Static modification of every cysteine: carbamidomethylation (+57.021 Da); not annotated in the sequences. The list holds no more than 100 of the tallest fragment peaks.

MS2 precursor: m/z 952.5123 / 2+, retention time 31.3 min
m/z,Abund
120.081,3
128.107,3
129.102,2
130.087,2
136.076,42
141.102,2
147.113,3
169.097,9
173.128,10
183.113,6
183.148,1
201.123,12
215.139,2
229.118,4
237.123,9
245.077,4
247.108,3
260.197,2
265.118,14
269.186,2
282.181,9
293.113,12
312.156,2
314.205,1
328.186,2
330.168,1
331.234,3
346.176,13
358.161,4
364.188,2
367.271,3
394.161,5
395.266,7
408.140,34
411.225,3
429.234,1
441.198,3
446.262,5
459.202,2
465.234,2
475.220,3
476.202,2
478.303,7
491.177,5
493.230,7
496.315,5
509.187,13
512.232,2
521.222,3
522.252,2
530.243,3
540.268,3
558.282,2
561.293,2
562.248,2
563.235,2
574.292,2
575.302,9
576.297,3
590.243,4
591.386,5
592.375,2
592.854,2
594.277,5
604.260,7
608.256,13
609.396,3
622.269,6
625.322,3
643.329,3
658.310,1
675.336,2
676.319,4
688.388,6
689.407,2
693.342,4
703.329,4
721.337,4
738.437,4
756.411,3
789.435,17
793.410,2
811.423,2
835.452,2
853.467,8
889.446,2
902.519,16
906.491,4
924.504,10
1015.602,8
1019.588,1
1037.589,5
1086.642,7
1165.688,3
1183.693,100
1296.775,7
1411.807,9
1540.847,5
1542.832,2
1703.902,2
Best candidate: VTYEDLPAIITIEDAIK
Probability correct: 0.99
Modifications: none
Elemental formula: C87H142N18O29
Calculated monoisotopic mass: 1903.0190 Da
Precursor error: -4.7 ppm
Explained intensity: 77%
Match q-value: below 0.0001
Neutral mass: 1903.010 Da
Stretches of unproven order: V1-T2
Peak labels:
y1 147.113
y2 260.197
y3 331.234
y4 446.262
y5 575.302
y6 688.388
y7 789.435
y8 902.519
y9 1015.602
y10 1086.642
y11 1183.693
y12 1296.775
y13 1411.807
y14 1540.847
y15 1703.902
b2 201.123
b3 364.188
b4 493.230
b5 608.256
b6 721.337
y1-H2O 129.102
y1-NH3 130.087
y3-NH3 314.205
y4-NH3 429.234
y5-NH3 558.282
y11-H2O 1165.688
b2-H2O 183.113
b3-H2O 346.176
b4-H2O 475.220
b5-H2O 590.243
b6-H2O 703.329
a2 173.128
a4 465.234
a6 693.342
int(PA-CO) 141.102
int(PA) 169.097
int(IT) 215.139
int(DL) 229.118
int(TY-CO) 237.123
int(ED) 245.077
int(TY-H2O) 247.108
int(TY) 265.118
int(LPA) 282.181
int(YE) 293.113
int(EDL) 358.161
int(TYE) 394.161
int(LPAI) 395.266
int(YED) 408.140
int(PAIIT) 496.315
int(TYED) 509.187
int(YEDL) 521.222
int(PAIITI) 609.396
immonium Y 136.076

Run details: The digest was prepared with trypsin. Note that the instrument was Orbitrap Exploris 480.